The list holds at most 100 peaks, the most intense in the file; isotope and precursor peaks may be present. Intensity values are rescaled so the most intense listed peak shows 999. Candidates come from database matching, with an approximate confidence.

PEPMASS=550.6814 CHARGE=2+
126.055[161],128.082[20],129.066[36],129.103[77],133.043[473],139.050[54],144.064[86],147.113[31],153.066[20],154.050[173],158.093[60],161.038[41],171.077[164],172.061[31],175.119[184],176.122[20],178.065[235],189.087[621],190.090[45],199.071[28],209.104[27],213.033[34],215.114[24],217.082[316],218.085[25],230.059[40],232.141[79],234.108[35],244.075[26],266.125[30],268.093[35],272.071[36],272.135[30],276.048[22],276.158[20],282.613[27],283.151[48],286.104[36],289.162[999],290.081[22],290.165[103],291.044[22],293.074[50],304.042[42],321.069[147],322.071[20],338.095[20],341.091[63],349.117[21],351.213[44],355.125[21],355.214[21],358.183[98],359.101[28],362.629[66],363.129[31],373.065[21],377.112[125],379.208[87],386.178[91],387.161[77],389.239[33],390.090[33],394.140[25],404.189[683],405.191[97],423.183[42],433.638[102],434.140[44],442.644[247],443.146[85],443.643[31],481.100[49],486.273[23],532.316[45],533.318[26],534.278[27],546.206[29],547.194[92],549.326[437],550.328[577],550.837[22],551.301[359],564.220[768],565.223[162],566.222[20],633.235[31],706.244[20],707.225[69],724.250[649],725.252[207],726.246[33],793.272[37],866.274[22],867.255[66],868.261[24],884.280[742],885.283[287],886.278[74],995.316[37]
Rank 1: SEC(+57.02)C(+57.02)C(+57.02)DGGR
Reliability: 0.99
Alternatives: none
PTMs: carbamidomethylation on C3, carbamidomethylation on C4 and carbamidomethylation on C5
Molecular formula: C37H61N15O18S3
Monoisotopic mass: 1099.3481 Da
Precursor mass error: +0.1 ppm
Matched intensity: 69%
Bond coverage: 7 of 8
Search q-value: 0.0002
Residues the ladder does not order: S1-E2
Fragment matches: 289.162 = y3 | 564.220 = y5 | 884.280 = y7 | 404.189 = y4 | 724.250 = y6 | 189.087 = a2 | 133.043 = imm(C(cam)) | 217.082 = b2 | 885.283 = y7 13C | 442.644 = y7²⁺ | 725.252 = y6 13C | 175.119 = y1 | 565.223 = y5 13C | 321.069 = internal C(+57.02)C(+57.02) | 377.112 = b3 | 290.165 = y3 13C | 433.638 = y7-H2O²⁺ | 405.191 = y4 13C | 547.194 = y5-NH3 | 386.178 = y4-H2O | 443.146 = y7²⁺ 13C | 232.141 = y2 | 387.161 = y4-NH3 | 707.225 = y6-NH3 | 362.629 = y6²⁺ | 867.255 = y7-NH3 | 158.093 = y1-NH3 | 293.074 = internal C(+57.02)C(+57.02)-CO | 481.100 = internal C(+57.02)C(+57.02)C(+57.02) | 190.090 = a2 13C | 434.140 = y7-H2O²⁺ 13C | 995.316 = y8-H2O | 272.071 = internal EC(+57.02)-H2O | 363.129 = y6²⁺ 13C | 272.135 = y3-NH3 | 546.206 = y5-H2O | 199.071 = b2-H2O | 359.101 = b3-H2O | 282.613 = y5²⁺ | 218.085 = b2 13C | 868.261 = y7-NH3 13C | 215.114 = y2-NH3 | 290.081 = internal EC(+57.02) | 866.274 = y7-H2O | 349.117 = a3 | 176.122 = y1 13C | 706.244 = y6-H2O | 322.071 = internal C(+57.02)C(+57.02) 13C | 566.222 = y5 13C2

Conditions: Material from Homo sapiens was analysed. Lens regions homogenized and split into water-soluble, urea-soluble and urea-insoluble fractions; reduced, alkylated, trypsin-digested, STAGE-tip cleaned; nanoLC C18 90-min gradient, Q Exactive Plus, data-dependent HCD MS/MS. Sample details: material: lens fiber cells; extract: urea-insoluble fraction. The proteins were cleaved with trypsin. Ion dissociation was performed by HCD.